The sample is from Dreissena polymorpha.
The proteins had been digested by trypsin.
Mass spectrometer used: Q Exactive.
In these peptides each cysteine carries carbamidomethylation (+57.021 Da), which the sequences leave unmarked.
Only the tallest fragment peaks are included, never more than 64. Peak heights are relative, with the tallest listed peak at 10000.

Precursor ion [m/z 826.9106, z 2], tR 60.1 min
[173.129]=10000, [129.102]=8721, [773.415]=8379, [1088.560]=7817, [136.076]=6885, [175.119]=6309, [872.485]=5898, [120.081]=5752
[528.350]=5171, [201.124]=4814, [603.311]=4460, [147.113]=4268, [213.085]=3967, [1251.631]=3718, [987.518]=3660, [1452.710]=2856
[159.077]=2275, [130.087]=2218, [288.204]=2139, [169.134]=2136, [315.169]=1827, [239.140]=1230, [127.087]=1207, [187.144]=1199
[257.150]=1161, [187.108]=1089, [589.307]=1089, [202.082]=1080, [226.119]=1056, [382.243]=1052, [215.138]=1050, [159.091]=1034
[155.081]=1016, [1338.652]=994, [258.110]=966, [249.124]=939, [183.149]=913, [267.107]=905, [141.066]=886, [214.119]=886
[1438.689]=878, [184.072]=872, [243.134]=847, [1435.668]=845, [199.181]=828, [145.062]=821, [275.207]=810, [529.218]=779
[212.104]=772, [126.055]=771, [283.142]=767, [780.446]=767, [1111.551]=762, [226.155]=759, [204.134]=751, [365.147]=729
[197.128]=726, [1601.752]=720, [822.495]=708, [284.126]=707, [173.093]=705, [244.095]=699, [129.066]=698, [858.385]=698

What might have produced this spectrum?
TVNSYTDVGLGEELR [0.99]

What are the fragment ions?
136.076 imm(Y); 173.129 a2; 175.119 y1; 184.072 internal-NS-H2O; 201.124 b2; 202.082 internal-NS; 214.119 internal-VN; 215.138 internal-EL-CO; 243.134 internal-EL; 288.204 y2; 315.169 b3; 365.147 internal-NSY; 603.311 y5; 773.415 y7; 872.485 y8; 987.518 y9; 1088.560 y10; 1251.631 y11; 1338.652 y12; 1435.668 y13-NH3; 1452.710 y13
Further peaks fit a co-eluting peptide: GTGSGGSDASVYDADDAEFFPGVKK (3+), giving 147.113 y1; 159.077 b2; 275.207 y2; 528.350 y5; 822.495 y7; 1438.689 y13; 1601.752 y14